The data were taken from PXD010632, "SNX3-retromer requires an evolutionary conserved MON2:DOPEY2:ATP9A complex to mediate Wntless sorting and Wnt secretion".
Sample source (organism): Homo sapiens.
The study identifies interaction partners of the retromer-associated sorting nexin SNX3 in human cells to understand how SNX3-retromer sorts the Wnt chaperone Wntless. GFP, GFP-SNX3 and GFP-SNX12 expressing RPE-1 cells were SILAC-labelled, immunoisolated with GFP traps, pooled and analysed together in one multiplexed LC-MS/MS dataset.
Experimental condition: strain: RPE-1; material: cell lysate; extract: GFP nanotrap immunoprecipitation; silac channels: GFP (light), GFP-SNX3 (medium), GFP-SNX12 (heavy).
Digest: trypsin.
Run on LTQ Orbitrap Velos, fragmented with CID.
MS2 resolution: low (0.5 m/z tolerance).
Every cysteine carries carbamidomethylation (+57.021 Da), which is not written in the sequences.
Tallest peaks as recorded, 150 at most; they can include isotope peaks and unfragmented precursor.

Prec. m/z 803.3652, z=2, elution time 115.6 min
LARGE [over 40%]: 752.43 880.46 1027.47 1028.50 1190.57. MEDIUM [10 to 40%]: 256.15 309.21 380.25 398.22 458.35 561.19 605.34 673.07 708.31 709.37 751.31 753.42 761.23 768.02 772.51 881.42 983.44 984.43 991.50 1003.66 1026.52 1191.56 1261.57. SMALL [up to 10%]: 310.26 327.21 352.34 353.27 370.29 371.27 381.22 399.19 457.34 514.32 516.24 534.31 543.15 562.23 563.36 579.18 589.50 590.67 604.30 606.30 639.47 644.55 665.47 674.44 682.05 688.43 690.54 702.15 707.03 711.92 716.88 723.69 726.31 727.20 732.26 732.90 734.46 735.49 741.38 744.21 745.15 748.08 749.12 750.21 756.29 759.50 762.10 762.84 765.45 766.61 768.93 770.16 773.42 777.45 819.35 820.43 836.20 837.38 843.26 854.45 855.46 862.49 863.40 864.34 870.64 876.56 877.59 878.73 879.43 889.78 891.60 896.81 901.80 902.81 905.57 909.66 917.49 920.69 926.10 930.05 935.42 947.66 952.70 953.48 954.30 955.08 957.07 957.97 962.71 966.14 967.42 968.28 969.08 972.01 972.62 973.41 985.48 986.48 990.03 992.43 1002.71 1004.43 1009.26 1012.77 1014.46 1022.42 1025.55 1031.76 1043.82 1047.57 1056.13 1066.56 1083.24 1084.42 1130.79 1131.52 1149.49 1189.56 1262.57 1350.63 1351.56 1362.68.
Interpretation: ENTAYFQFFSDAR(+10.01) (99%)
PTMs: a heavy SILAC label on R13
Chemical formula: C67[13C]6H98N14[15N]4O23
Theoretical neutral mass: 1604.7135 Da
Precursor error: +1.5 ppm
Intensity explained: 48%
Precursor neutral mass: 1604.716 Da
Peak labels:
mz,ion
256.15,y2
327.21,b3-H2O
371.27,y3
398.22,b4-H2O
458.35,y4
561.19,b5-H2O
605.34,y5
606.30,y5 isotope
673.07,y11-H2O 2+
708.31,b6-H2O
726.31,b6
752.43,y6
753.42,y6 isotope
837.38,b7-NH3
854.45,b7
862.49,y7-H2O
863.40,y7-NH3
880.46,y7
881.42,y7 isotope
983.44,b8-H2O
1027.47,y8
1028.50,y8 isotope
1131.52,b9-NH3
1190.57,y9
1191.56,y9 isotope
1261.57,y10
1262.57,y10 isotope
1350.63,b11
1351.56,b11 isotope
1362.68,y11